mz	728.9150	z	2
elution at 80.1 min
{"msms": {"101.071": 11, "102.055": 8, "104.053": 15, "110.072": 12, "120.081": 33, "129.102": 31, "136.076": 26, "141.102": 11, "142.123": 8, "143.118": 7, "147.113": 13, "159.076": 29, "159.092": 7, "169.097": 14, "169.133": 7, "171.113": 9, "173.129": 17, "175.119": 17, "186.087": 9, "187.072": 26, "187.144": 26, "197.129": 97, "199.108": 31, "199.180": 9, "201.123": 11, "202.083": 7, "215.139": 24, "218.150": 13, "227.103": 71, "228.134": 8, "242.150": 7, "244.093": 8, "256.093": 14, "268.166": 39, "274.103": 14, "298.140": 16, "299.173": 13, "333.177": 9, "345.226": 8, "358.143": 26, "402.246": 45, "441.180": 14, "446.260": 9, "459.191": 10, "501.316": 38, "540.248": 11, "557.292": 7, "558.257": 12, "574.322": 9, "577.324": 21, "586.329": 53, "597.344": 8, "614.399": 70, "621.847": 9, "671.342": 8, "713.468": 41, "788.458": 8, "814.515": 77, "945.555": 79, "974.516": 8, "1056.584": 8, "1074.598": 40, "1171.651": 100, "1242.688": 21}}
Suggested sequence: LTAPEMTVLVGGLR (prob. 99%)
Modified residues: none | Monoisotopic mass: 1455.8119 Da | Intensity explained: 74% | Backbone bonds with an ion: 11 of 13 | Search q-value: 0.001 | Precursor neutral mass: 1455.815 Da | Termini: one end was not made by the enzyme | Order not shown by the fragments: L1-T2, G12-L13
Matched peaks:
* 102.055 = Imm-E
* 104.053 = Imm-M
* 141.102 = int(AP-CO)
* 143.118 = int(GL-CO)
* 169.097 = int(AP)
* 171.113 = int(GL)
* 173.129 = int(TV-CO)
* 175.119 = y1+
* 187.144 = a2+
* 197.129 = b2-H2O+
* 199.108 = int(PE-CO)
* 201.123 = int(TV)
* 215.139 = b2+
* 227.103 = int(PE)
* 228.134 = int(GGL)
* 268.166 = b3-H2O+
* 298.140 = int(APE)
* 345.226 = y3+
* 358.143 = int(PEM)
* 402.246 = y4+
* 459.191 = int(PEMT)
* 501.316 = y5+
* 558.257 = int(PEMTV)
* 577.324 = y11-H2O++
* 586.329 = y11++
* 614.399 = y6+
* 621.847 = y12++
* 671.342 = int(PEMTVL)
* 713.468 = y7+
* 814.515 = y8+
* 945.555 = y9+
* 1056.584 = y10-H2O+
* 1074.598 = y10+
* 1171.651 = y11+
* 1242.688 = y12+

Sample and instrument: Sampled organism(s): Maribacter sp. MAR_2009_72. Sample details: strain: MAR_2009_72 (DSM 29384); material: cells; medium: HaHa_100V with 0.3 g/L casamino acids; treatment: galactose; dose: 2 g/L; time: harvest at OD600 0.25. Protease used: trypsin. The mass spectrometer used was Q Exactive HF, with HCD as the fragmentation method.